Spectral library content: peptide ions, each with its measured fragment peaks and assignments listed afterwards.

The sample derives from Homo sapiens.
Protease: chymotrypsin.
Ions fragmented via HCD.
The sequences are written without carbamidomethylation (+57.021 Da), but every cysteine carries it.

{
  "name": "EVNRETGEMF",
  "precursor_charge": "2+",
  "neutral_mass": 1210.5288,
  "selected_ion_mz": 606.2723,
  "peak_list": {"120.0811": [20, "immonium F"], "129.1025": 1, "159.0767": [1, "int(TG)"], "166.0866": [34, "y1+"], "173.1288": 1, "178.3118": 2, "183.1132": 3, "187.0717": [5, "int(GE)"], "201.1237": [9, "a2+"], "202.0826": 1, "211.1080": [1, "b2-H2O+"], "217.1187": 2, "229.1187": [2, "b2+"], "249.1238": 2, "261.0909": [2, "int(EM)"], "288.1198": [2, "int(ETG)"], "297.1275": [19, "y2+"], "318.1126": [1, "int(GEM)"], "347.1703": 2, "375.6810": 2, "406.1726": 1, "440.2030": 1, "444.2156": 1, "449.2075": [1, "b8-H2O++"], "458.2131": [2, "b8++"], "477.2217": 1, "485.7347": 1, "491.7766": 1, "499.2636": [2, "b4+"], "600.3115": [2, "a5+"], "610.2957": [3, "b5-H2O+"], "628.3062": [4, "b5+"], "687.3070": 3, "701.3587": [2, "a6+"], "711.3434": [8, "b6-H2O+"], "729.3539": [7, "b6+"], "758.3811": [1, "a7+"], "768.3646": [8, "b7-H2O+"], "786.3754": [9, "b7+"], "816.3506": 1, "818.3471": 1, "869.4104": 2, "887.4230": [12, "a8+"], "897.4072": [25, "b8-H2O+"], "915.4180": [100, "b8+"], "983.4266": [10, "y8+"], "1000.4536": 2, "1018.4636": [9, "a9+"], "1028.4480": [7, "b9-H2O+"], "1046.4586": [29, "b9+"]}
}
Match confidence: very strong

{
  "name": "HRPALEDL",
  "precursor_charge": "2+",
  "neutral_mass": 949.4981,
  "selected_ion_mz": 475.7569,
  "peak_list": {"102.0553": [11, "immonium E"], "110.0717": [23, "immonium H"], "120.0812": 5, "129.1027": 9, "131.1183": 15, "132.1023": [40, "y1+"], "133.0612": 4, "140.0823": 9, "169.0977": [10, "int(PA)"], "178.3128": 5, "183.1133": 4, "187.1083": 5, "201.1239": 30, "212.0923": 7, "215.1397": [10, "int(LE-CO)"], "217.6354": 5, "225.1240": [10, "int(LE-H2O)"], "227.0669": [5, "int(ED-H2O)"], "229.1190": [26, "y2-H2O+"], "231.6329": [9, "b4++"], "233.1504": 8, "242.1507": 27, "243.1347": [9, "int(LE)"], "244.0936": 8, "245.0776": [7, "int(ED)"], "247.1296": [44, "y2+"], "274.1776": 34, "277.1416": [36, "b2-NH3+"], "282.1821": [9, "int(PAL)"], "288.1753": [27, "b5++"], "294.1683": [56, "b2+"], "326.1914": 4, "327.1755": 7, "329.1942": 4, "338.6993": 15, "343.1989": 5, "344.2021": 12, "352.6969": [49, "b6++"], "358.1619": [8, "y3-H2O+"], "361.1936": 5, "401.2053": [7, "b7-H2O++"], "410.2105": [100, "b7++"], "411.2253": [8, "int(PALE)"], "419.2158": 15, "425.7134": 4, "434.2638": [5, "a4+"], "440.2599": 12, "445.2323": [4, "b4-NH3+"], "457.2865": 8, "462.2588": [23, "b4+"], "466.7527": [7, "prec-H2O++"], "526.2526": [16, "int(PALED)"], "547.3481": [21, "a5+"], "558.3162": [4, "b5-NH3+"], "575.3431": [43, "b5+"], "644.8376": 6, "657.3475": [14, "y6+"], "676.3907": [18, "a6+"], "682.3524": 7, "704.3858": [51, "b6+"], "747.4281": 4, "813.4482": [9, "y7+"], "819.4128": [58, "b7+"], "837.4233": 4}
}
Match confidence: very strong

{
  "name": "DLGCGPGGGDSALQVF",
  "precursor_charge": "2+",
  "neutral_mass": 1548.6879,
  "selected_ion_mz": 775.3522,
  "peak_list": {"136.0761": 16, "166.0867": [40, "y1+"], "169.1340": 32, "173.1290": 17, "178.3104": 10, "178.3172": 16, "182.0817": 9, "183.1134": 8, "197.1290": 40, "200.1399": [11, "int(QV-CO)"], "201.1239": [31, "a2+"], "226.1557": 9, "228.1350": [11, "int(QV)"], "229.1190": [14, "b2+"], "240.1602": 10, "242.1508": [30, "int(LQ)"], "265.1555": [53, "y2+"], "292.1302": 8, "303.1676": 7, "329.1833": 36, "362.2088": 60, "375.2041": [11, "y3-H2O+"], "384.1530": [11, "int(PGGGD)"], "415.1592": 7, "441.1751": 9, "442.2680": 11, "446.1725": [8, "b4+"], "478.1847": 7, "487.1902": 8, "503.1946": [9, "b5+"], "513.7035": 23, "522.7083": 7, "561.8103": 9, "618.3536": 7, "673.3683": 8, "682.3740": 8, "714.2880": [8, "b8+"], "730.3031": 13, "742.8591": 23, "757.4117": 8, "783.3663": 12, "788.5317": 15, "814.4399": 14, "840.3887": 12, "885.5077": 11, "886.3400": [13, "b10+"], "929.3814": 7, "954.4196": 7, "955.3611": [19, "b11-H2O+"], "973.3716": [17, "b11+"], "998.5900": 10, "1008.3886": 12, "1026.3987": [55, "b12-H2O+"], "1044.4098": [100, "b12+"], "1044.5381": 13, "1139.4838": [20, "b13-H2O+"], "1145.5864": 9, "1146.5938": 9, "1153.5533": 7, "1154.5419": 8, "1157.4945": [33, "b13+"], "1171.5642": 23, "1267.5426": [14, "b14-H2O+"], "1285.5537": [22, "b14+"]}
}
Match confidence: very strong

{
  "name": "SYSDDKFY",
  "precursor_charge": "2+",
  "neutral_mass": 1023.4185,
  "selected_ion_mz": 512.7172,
  "peak_list": {"120.0812": [4, "immonium F"], "129.1027": 17, "132.1024": 2, "136.0762": [19, "immonium Y"], "165.0551": 3, "178.0650": 2, "178.0868": 6, "182.0817": [7, "y1+"], "187.1083": 2, "193.0977": 1, "203.0669": [1, "int(SD)"], "223.1084": [100, "a2+"], "226.1194": 5, "230.1507": 3, "231.1500": 1, "237.1242": 35, "244.1300": [11, "int(DK)"], "251.1035": [13, "b2+"], "265.1191": 11, "314.1358": 2, "318.0944": [3, "int(SDD)"], "321.0698": 2, "323.1362": 1, "329.1508": [3, "y2+"], "336.7012": 5, "352.1515": 3, "358.2098": 1, "359.1573": [2, "int(DDK)"], "359.2665": 2, "371.2120": 2, "380.2173": 2, "391.1990": [3, "int(DKF)"], "401.1681": 3, "410.1686": 3, "428.1792": 4, "434.1542": 1, "442.2313": 4, "446.1899": [10, "int(SDDK)"], "457.2462": [3, "y3+"], "460.3147": 2, "488.2159": 1, "494.2514": 1, "503.7128": [1, "prec-H2O++"], "506.2266": [3, "int(DDKF)"], "520.2898": 4, "523.2894": 2, "529.2637": 5, "541.2999": 4, "565.2635": 3, "572.2736": [5, "y4+"], "575.2480": 8, "575.3418": 2, "591.3271": 3, "593.2587": 21, "610.3217": 2, "628.3320": 6, "672.3948": 6, "687.3005": [3, "y5+"], "704.4113": 4, "756.3221": [3, "y6-H2O+"], "759.4269": 8, "774.3328": [19, "y6+"], "825.3439": [2, "b7-H2O+"], "843.3541": [2, "b7+"]}
}
Match confidence: very strong

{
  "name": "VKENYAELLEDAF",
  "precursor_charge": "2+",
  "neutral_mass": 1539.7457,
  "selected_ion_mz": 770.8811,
  "peak_list": {"136.0760": [9, "immonium Y"], "159.0768": [10, "int(DA-CO)"], "166.0866": [72, "y1+"], "178.3125": 5, "187.0718": [22, "int(DA)"], "199.1809": [6, "int(LL-CO)"], "215.1395": [7, "int(EL-CO)"], "227.0668": [9, "int(ED-H2O)"], "227.1760": [9, "int(LL)"], "228.1712": [7, "b2+"], "237.1240": [36, "y2+"], "243.1346": [23, "int(EL)"], "245.0775": [16, "int(ED)"], "298.1043": [8, "int(EDA-H2O)"], "314.1720": [7, "int(AEL)"], "316.1149": [13, "int(EDA)"], "352.1514": [8, "y3+"], "356.2191": [7, "int(ELL)"], "358.1619": [31, "int(LED)"], "362.1721": 9, "399.1676": 6, "407.1574": [5, "int(ENY)"], "429.1994": [12, "int(LEDA)"], "460.2495": 5, "471.2477": [11, "int(LLED)"], "474.2469": [13, "b8++"], "478.1949": [7, "int(ENYA)"], "481.1945": [7, "y4+"], "516.7916": 6, "535.2528": [5, "int(KENY)"], "542.2841": 5, "563.2475": 5, "594.2787": [5, "y5+"], "600.2896": 5, "606.2895": 5, "607.2379": 6, "617.2946": [5, "b5-NH3+"], "634.3215": [14, "b5+"], "652.8242": [9, "b11++"], "671.3266": 7, "688.3343": 5, "705.3589": [20, "b6+"], "720.3218": 7, "735.3327": 7, "816.3869": [7, "b7-H2O+"], "817.3782": [6, "b7-NH3+"], "833.4058": 5, "834.4011": [54, "b7+"], "848.4164": 10, "876.4114": 5, "909.9117": 6, "919.4905": [8, "a8+"], "929.4748": [8, "b8-H2O+"], "930.4628": [9, "b8-NH3+"], "947.4855": [100, "b8+"], "961.5004": 6, "1032.5751": [5, "a9+"], "1039.9805": 6, "1042.5592": [5, "b9-H2O+"], "1043.5494": [5, "b9-NH3+"], "1060.5699": [51, "b9+"], "1189.6125": [20, "b10+"], "1304.6394": [33, "b11+"], "1375.6774": [11, "b12+"]}
}
Match confidence: very strong